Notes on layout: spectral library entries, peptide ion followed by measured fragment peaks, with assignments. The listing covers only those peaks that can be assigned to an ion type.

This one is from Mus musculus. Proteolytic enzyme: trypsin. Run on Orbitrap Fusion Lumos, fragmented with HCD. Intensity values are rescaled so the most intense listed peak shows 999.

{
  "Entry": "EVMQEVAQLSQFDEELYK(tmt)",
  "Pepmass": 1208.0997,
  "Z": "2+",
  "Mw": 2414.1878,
  "mz": [1628.840, 1501.779, 1500.780, 1388.697, 1387.696, 1172.605, 1025.539, 910.510, 781.467, 652.423, 617.259, 599.249, 539.339, 488.217, 470.205, 389.149, 376.276, 359.174, 357.177, 342.149, 230.170, 229.118, 201.123],
  "height": [157, 391, 240, 739, 444, 456, 289, 425, 353, 553, 412, 243, 650, 243, 150, 511, 999, 168, 305, 187, 671, 616, 341],
  "assignment": ["y11", "y10 iso1", "y10", "y9 iso1", "y9", "y7", "y6", "y5", "y4", "y3", "b5", "b5-H2O", "y2", "b4", "b4-H2O", "MQE internal", "y1", "VMQ internal", "QEV internal", "b3-H2O", "tag ion", "b2", "a2"]
}
Chance of being right: 0.99

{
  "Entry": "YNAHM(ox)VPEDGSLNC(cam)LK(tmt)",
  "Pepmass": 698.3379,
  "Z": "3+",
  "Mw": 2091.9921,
  "mz": [1217.487, 1199.476, 1153.489, 1135.595, 1130.458, 1073.436, 1066.458, 1020.571, 1009.436, 958.408, 894.409, 876.516, 859.490, 763.433, 746.406, 732.313, 715.287, 704.318, 668.315, 649.390, 633.245, 616.218, 569.247, 489.360, 486.209, 486.184, 470.182, 458.215, 455.207, 399.151, 384.170, 376.276, 356.139, 342.129, 285.101, 278.113, 275.081, 230.170, 228.134, 227.102, 199.108, 136.076, 133.043],
  "height": [81, 159, 46, 31, 47, 48, 28, 27, 32, 62, 29, 71, 62, 588, 268, 595, 41, 135, 238, 554, 405, 34, 194, 661, 163, 30, 36, 80, 42, 60, 40, 999, 44, 119, 36, 42, 52, 197, 39, 84, 56, 112, 46],
  "assignment": ["b11", "b11-H2O", "b11-CH4SO", "y8", "b10", "b9", "b10-CH4SO", "y7", "b9-CH4SO", "b8", "b8-CH4SO", "y5", "y5-NH3", "y4", "y4-NH3", "b6", "b6-NH3", "a6", "b6-CH4SO", "y3", "b5", "b5-NH3", "b5-CH4SO", "y2", "b4", "PEDGS internal", "NAHM(ox) internal", "a4", "AHM(ox)V internal", "PEDG internal", "HM(ox)V internal", "y1", "AHM(ox) internal", "PED internal", "HM(ox) internal", "b2", "NC(cam) internal", "tag ion", "LN internal", "PE internal", "PE-CO internal", "imm. Y", "imm. C(cam)"]
}
Chance of being right: 0.99

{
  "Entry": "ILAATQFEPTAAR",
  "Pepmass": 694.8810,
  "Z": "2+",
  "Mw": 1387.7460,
  "mz": [1275.669, 1162.585, 1144.573, 1091.548, 1073.537, 1020.511, 919.463, 902.437, 901.452, 791.405, 644.337, 626.325, 515.294, 498.267, 497.283, 451.230, 341.182, 300.167, 298.213, 270.145, 256.165, 252.134, 246.156, 244.129, 230.113, 227.175, 226.118, 212.103, 199.180, 199.108, 185.128, 181.097, 175.119, 158.092, 157.133, 120.081],
  "height": [56, 886, 119, 532, 74, 678, 454, 175, 89, 844, 319, 77, 999, 186, 46, 47, 78, 52, 267, 46, 59, 45, 52, 61, 127, 595, 63, 74, 657, 54, 121, 44, 283, 43, 54, 63],
  "assignment": ["y12", "y11", "y11-H2O", "y10", "y10-H2O", "y9", "y8", "y8-NH3", "y8-H2O", "y7", "y6", "y6-H2O", "y5", "y5-NH3", "y5-H2O", "y8-H2O++", "PTAA internal", "y3-NH3", "b3", "PTA internal", "LAA internal", "PTA-H2O internal", "y2", "AAT internal", "TQ internal", "b2", "AAT-H2O internal", "TQ-H2O internal", "a2", "PT internal", "LA internal", "PT-H2O internal", "y1", "y1-NH3", "LA-CO internal", "imm. F"]
}
Chance of being right: 0.99